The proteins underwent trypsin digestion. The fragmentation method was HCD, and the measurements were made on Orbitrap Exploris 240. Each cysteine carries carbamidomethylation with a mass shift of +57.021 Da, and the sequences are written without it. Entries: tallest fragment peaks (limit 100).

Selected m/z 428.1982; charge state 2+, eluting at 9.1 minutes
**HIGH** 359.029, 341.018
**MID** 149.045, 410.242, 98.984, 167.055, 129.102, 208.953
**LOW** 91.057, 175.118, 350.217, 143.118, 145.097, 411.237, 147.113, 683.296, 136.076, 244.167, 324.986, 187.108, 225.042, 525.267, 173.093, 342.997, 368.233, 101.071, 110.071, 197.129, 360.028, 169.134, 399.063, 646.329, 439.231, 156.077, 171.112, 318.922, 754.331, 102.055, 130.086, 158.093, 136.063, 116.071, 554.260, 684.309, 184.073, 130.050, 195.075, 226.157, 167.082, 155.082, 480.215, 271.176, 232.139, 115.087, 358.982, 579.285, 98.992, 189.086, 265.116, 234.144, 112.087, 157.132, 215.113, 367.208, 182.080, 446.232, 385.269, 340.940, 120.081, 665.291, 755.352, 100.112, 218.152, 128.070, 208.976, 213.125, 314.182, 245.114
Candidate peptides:
* TAEDTYR (0.90)
Mods: none; Chemical formula: C35H54N10O15; Error: +5.6 ppm; Matched intensity: 11%; Measured neutral mass: 854.382 Da; Stretches of unproven order: T5-Y6
Ion assignments: 102.055 [imm E] | 112.087 [imm R-17] | 136.076 [imm Y] | 145.097 [a2] | 155.082 [b2-18] | 158.093 [y1-17] | 173.093 [b2] | 175.118 [y1] | 439.231 [y3] | 554.260 [y4] | 665.291 [y5-18] | 683.296 [y5] | 754.331 [y6]